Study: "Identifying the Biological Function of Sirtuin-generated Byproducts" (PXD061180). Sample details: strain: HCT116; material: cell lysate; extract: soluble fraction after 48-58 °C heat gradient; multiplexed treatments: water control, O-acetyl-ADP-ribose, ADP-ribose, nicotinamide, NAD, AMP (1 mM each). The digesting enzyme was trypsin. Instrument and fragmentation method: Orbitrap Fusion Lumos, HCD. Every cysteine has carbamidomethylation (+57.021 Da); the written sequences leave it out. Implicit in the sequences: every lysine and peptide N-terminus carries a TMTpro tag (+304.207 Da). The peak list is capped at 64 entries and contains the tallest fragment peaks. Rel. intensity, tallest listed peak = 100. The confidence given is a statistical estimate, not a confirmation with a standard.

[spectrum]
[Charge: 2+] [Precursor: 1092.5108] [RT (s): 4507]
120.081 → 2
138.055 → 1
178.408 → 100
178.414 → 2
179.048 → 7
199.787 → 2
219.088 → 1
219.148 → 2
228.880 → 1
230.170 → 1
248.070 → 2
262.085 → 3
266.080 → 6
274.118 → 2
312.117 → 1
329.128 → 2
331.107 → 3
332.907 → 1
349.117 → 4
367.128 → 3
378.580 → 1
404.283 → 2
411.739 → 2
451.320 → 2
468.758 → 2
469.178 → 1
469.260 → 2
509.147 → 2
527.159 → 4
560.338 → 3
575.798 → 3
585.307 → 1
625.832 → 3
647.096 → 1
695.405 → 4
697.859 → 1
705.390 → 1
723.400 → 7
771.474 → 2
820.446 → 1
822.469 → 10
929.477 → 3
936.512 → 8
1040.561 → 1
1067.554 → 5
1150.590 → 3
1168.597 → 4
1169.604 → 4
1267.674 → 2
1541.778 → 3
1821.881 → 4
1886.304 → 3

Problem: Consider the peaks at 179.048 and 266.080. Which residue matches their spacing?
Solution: The gap equals 87.032 and corresponds to serine (S), which has a residue mass of 87.032.

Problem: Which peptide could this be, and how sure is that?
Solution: GPTYVNMTVGSFVCTSC (99%)

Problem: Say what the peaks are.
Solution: {"b5": 822.469, "b6": 936.512, "y1": 179.048, "b4": 723.400, "y2": 266.080, "b7": 1067.554, "b8 iso1": 1169.604, "b8": 1168.597, "y4": 527.159, "a4": 695.405, "y3-H2O": 349.117, "y3": 367.128, "b8-H2O": 1150.590, "b3": 560.338, "b9": 1267.674, "imm(F)": 120.081, "y2-H2O": 248.070, "y4-H2O": 509.147, "b4-H2O": 705.390}

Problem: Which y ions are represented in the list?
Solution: y1, y2, y3 and y4.